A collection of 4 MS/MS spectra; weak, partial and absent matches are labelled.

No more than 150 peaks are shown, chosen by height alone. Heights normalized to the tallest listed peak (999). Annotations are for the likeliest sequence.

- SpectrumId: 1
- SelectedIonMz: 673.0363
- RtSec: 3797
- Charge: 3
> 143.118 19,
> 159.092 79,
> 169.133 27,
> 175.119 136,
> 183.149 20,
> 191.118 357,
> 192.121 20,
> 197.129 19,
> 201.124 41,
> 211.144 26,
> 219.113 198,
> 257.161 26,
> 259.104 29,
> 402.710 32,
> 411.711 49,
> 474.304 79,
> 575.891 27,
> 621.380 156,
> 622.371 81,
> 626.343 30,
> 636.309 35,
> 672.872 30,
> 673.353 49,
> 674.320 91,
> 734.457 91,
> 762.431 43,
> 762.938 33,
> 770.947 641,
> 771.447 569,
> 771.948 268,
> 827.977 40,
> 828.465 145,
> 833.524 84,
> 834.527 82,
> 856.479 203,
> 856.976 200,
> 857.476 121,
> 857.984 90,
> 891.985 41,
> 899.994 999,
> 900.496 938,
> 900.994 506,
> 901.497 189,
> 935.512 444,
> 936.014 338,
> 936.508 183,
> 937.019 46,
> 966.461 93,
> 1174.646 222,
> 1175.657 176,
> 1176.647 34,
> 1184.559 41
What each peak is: 175.119: y1+ +R; 474.304: y4+ +SLV; 734.457: y6+ +IF; 833.524: y7+ +V; 1174.646: y10+ +PED; 770.947: y13++ +PVR(me); 856.479: y15++ +GN; 899.994: y16++ +S; 935.512: y17++ +A; 219.113: b2+ +FA; 257.161: y2-NH3+; 762.431: y13-NH3++; 191.118: a2+; 169.133: internal PV-CO; 197.129: internal PV; 201.124: internal SL; 259.104: internal SGN; 192.121: a2+ M+1; 762.938: y13-NH3++ M+1; 771.447: y13++ M+1; 771.948: y13++ M+2; 834.527: y7+ M+1; 856.976: y15++ M+1; 857.476: y15++ M+2; 857.984: y15++ M+3; 900.496: y16++ M+1; 900.994: y16++ M+2; 901.497: y16++ M+3; 936.014: y17++ M+1; 936.508: y17++ M+2; 1175.657: y10+ M+1
First choice: FASGNPVR(me)PEDVIFSLVR - 0.70; FASGNPVRPED(me)VIFSLVR - 0.10; FASGNPVRPE(me)DVIFSLVR - 0.05; other - 0.15
The doubt is over which residue is modified.
Neutral mass: 2016.087 Da

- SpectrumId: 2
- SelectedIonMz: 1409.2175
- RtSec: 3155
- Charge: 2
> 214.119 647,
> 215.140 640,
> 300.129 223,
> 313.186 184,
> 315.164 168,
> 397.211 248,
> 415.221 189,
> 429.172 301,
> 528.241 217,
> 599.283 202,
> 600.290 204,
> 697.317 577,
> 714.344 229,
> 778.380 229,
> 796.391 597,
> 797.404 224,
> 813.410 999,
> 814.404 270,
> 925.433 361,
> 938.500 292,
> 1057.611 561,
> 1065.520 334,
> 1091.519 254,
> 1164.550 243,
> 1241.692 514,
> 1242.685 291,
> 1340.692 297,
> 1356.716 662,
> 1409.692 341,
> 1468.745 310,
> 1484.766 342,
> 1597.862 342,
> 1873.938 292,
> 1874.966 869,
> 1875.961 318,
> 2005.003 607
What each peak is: 1241.692: y13+; 1356.716: y14+ +D; 1484.766: y15+ +Q; 1597.862: y16+ +I; 1873.938: y18+ +FE; 215.140: b2+ +TL; 415.221: b4+ +AE; 600.290: b6+ +GQ; 714.344: b7+ +N; 813.410: b8+ +V; 397.211: b4-H2O+; 697.317: b7-NH3+; 796.391: b8-NH3+; 925.433: b9-NH3+; 1091.519: b21-H2O++; 214.119: internal NV; 300.129: internal GQN; 313.186: internal VNV; 315.164: internal NVT; 429.172: internal EGQN; 1242.685: y13+ M+1
First choice: TLAEGQNVEFEIQDGQKGPSAVNVTAI with an M+2 precursor - 0.90
Explained intensity: 61%
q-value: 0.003
Neutral mass: 2816.420 Da (M+2 peak)
Residues the ladder does not order: T1-L2, A3-E4, G5-Q6, F10-E11, G15-I27

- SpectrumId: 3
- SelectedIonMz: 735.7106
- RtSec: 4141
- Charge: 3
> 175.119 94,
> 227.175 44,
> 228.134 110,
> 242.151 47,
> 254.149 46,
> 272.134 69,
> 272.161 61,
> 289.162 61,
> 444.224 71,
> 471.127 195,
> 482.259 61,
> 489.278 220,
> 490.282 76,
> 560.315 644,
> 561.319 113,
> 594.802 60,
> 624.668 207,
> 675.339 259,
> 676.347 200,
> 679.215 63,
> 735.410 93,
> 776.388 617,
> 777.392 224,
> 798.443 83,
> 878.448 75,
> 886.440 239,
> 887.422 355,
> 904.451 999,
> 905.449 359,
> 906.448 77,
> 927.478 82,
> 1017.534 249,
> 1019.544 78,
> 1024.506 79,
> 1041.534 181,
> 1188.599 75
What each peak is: 175.119: y1+ +R; 289.162: y2+ +N; 489.278: y4+ +SI; 560.315: y5+ +A; 675.339: y6+ +D; 776.388: y7+ +T; 904.451: y8+ +Q; 1017.534: y9+ +I; 798.443: b8+; 927.478: b9+ +E; 1188.599: b11+ +NF; 272.134: y2-NH3+; 886.440: y8-H2O+; 887.422: y8-NH3+; 228.134: internal LN; 242.151: internal IQ; 254.149: internal ASI-H2O; 272.161: internal ASI; 490.282: y4+ M+1; 561.319: y5+ M+1; 676.347: y6+ M+1; 777.392: y7+ M+1; 905.449: y8+ M+1; 906.448: y8+ M+2
First choice: SGLNLE(me)GLENFIQTDASINR - 0.25; SGLNLEGLE(me)NFIQTDASINR - 0.10; other - 0.65
The doubt is over which residue is modified.
Neutral mass: 2204.110 Da

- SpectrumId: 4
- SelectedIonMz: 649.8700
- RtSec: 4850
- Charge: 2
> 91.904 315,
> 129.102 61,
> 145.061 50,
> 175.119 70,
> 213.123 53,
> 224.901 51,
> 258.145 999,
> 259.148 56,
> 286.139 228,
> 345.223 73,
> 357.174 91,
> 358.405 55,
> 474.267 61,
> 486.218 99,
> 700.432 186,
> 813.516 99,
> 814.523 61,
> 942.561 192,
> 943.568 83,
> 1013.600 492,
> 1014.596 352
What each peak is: 175.119: y1+ +R; 345.223: y3+ +GL; 474.267: y4+ +E; 700.432: y6+ +LL; 813.516: y7+ +I; 942.561: y8+ +E; 1013.600: y9+ +A; 286.139: b2+ +(cam)-DI; 357.174: b3+ +A; 486.218: b4+ +E; 145.061: a1+; 258.145: a2+; 259.148: a2+ M+1; 814.523: y7+ M+1; 943.568: y8+ M+1; 1014.596: y9+ M+1
First choice: (cam)-DIAEILLEGLR - 0.55; D(cam)IAEILLEGLR - 0.15; other - 0.30
The doubt is over which residue is modified.
Neutral mass: 1297.725 Da

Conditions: For digestion, trypsin was used. Instrument used: Q Exactive HF. Fragmentation used: HCD.